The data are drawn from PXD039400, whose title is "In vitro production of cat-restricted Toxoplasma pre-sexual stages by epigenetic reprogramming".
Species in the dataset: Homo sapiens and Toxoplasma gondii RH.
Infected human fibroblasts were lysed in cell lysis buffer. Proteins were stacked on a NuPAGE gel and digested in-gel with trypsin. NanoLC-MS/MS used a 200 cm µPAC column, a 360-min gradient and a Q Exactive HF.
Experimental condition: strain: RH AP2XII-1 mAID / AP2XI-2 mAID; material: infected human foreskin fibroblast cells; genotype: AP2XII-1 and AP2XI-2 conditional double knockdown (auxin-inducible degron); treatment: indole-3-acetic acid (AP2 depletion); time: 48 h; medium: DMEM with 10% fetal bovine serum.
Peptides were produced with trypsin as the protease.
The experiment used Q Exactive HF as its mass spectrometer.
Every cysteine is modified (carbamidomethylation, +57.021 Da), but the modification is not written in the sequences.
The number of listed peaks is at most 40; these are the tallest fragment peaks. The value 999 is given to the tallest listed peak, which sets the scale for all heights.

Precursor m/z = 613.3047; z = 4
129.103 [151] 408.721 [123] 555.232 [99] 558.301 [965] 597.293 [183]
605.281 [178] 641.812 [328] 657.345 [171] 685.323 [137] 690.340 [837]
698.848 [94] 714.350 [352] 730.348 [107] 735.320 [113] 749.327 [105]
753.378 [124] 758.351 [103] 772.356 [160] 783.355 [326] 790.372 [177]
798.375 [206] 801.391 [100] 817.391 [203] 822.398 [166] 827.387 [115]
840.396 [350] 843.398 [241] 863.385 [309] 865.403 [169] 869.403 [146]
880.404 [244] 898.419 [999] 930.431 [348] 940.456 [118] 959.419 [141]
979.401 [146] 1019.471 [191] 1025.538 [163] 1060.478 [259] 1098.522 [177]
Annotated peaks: y_9 = 898.42 | y_11 = 1098.52 | y_13^2 = 641.81 | y_14^2 = 690.34 | y_9-H2O = 880.40
Proposed peptide: LTSSKPPSDASPPSSLGGGSAQEHR, low
Neutral mass: 2449.190 Da